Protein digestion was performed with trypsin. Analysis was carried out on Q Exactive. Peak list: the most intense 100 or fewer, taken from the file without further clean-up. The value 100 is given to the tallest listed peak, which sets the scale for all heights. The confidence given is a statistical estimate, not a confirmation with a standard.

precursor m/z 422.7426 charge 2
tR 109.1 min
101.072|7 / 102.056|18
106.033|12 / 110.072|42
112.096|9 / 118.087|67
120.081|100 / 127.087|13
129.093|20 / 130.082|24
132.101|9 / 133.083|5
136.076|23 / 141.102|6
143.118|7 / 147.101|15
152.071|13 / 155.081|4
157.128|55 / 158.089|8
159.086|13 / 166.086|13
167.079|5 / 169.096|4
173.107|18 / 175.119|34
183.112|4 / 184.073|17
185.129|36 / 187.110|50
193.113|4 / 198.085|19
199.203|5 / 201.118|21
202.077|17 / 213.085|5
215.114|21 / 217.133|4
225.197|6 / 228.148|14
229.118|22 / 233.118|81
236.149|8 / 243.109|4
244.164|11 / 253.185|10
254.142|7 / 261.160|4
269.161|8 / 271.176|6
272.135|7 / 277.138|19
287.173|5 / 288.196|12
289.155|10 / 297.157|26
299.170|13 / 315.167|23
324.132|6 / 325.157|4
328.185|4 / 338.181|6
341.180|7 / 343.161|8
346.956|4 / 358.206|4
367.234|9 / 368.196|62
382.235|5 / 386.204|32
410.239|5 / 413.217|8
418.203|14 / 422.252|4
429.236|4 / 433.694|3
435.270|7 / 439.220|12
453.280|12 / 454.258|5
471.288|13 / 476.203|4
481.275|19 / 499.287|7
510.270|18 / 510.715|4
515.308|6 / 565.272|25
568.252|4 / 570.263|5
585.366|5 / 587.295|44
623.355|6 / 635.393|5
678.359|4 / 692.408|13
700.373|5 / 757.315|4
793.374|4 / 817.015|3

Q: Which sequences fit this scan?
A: ALNSIIDV
Confidence in the match: confident, 99%

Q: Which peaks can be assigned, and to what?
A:
y1 118.09
b2 185.13
y2 233.12
a3 271.18
internal LNS-H2O 297.16
b3 299.17
internal LNS 315.17
y3-H2O 328.19
b4-H2O 368.20
b4 386.20
internal SIID 429.24
b5-H2O 481.28
b5 499.29

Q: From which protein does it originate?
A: Protein S100-A8 (S100A8, P05109), residues 8 to 15.

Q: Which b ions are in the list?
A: b2, b3, b4 and b5.